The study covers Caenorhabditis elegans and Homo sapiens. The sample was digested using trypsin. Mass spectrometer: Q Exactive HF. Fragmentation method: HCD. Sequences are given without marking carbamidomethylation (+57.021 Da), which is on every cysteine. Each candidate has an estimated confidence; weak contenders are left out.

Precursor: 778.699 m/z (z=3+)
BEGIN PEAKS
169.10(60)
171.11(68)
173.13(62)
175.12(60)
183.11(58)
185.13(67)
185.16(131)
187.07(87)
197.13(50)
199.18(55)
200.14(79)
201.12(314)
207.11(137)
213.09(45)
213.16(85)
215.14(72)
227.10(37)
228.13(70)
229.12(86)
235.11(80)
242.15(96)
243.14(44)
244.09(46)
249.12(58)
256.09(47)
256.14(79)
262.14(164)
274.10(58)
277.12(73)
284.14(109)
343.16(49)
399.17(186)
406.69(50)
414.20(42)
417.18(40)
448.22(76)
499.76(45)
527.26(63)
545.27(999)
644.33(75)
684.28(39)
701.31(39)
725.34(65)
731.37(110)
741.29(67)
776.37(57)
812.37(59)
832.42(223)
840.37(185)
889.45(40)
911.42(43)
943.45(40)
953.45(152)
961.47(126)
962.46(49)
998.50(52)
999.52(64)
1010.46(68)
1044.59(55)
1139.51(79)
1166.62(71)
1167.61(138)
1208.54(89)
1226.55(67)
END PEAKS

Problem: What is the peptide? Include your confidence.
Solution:
  DLGM[Oxidation]NHGVLGESFETSVPWDK, 99%

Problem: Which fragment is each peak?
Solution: 262.14 y2, 448.22 y3, 545.27 y4, 644.33 y5, 731.37 y6, 832.42 y7, 961.47 y8, 229.12 b2, 684.28 b6, 741.29 b7, 840.37 b8, 953.45 b9, 1010.46 b10, 1139.51 b11, 1226.55 b12, 527.26 y4-H2O, 943.45 y8-H2O, 776.37 b8-CH4SO, 889.45 b9-CH4SO, 1208.54 b12-H2O, 201.12 a2, 812.37 a8, 171.11 int(LG), 185.16 int(VL-CO), 187.07 int(GE), 197.13 int(VP), 207.11 int(SF-CO), 213.16 int(VL), 235.11 int(SF), 249.12 int(FE-CO), 256.09 int(GES-H2O), 256.14 int(PW-CO), 274.10 int(GES), 277.12 int(FE), 284.14 int(PW), 399.17 int(PWD)